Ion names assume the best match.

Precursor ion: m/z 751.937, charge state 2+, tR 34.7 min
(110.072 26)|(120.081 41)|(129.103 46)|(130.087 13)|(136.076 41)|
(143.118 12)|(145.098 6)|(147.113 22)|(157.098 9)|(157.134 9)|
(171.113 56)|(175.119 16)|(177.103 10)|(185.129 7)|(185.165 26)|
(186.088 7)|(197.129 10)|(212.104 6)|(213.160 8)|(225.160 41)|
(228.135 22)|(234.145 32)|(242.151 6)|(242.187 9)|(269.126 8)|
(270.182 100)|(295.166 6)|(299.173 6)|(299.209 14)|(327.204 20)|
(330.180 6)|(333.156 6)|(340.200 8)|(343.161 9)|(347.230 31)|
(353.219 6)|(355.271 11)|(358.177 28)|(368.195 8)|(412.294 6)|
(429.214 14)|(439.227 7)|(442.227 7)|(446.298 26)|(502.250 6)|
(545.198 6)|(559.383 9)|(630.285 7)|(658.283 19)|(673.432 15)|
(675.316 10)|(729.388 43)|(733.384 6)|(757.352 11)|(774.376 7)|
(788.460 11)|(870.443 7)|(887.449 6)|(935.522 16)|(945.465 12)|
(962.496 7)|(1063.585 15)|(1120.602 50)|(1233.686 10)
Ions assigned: 147.113 -> y1; 234.145 -> y2; 347.230 -> y3; 446.298 -> y4; 559.383 -> y5; 673.432 -> y6; 788.460 -> y7; 935.522 -> y8; 1063.585 -> y10; 1120.602 -> y11; 1233.686 -> y12; 171.113 -> b2; 270.182 -> b3; 129.103 -> y1-H2O; 130.087 -> y1-NH3; 143.118 -> a2; 242.187 -> a3; 157.098 -> int. GV; 185.165 -> int. VI-CO; 186.088 -> int. GGA; 213.160 -> int. VI; 228.135 -> int. NL; 299.173 -> int. IGGA; 327.204 -> int. NLV; 333.156 -> int. GGAF; 343.161 -> int. DNL; 442.227 -> int. DNLV; 120.081 -> imm. F
Ranking:
1) LGVIGGAFDNLVLSK [0.99]
Modifications: none
Monoisotopic mass: 1501.8504 Da
Cleavages seen: 12 of 14
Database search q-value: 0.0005
Measured neutral mass: 1501.859 Da

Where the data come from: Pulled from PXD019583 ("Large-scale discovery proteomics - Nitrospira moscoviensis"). The sample under study is from Nitrospira moscoviensis. Experimental condition: strain: M-1; genome: NZ_CP011801.1; material: cells; medium: NOB mineral salts medium with nitrite; setting: membrane bioreactor, steady state; extract: membrane protein fraction (DDM solubilised). Enzyme used for proteolysis: trypsin. Acquisition instrument: Q Exactive.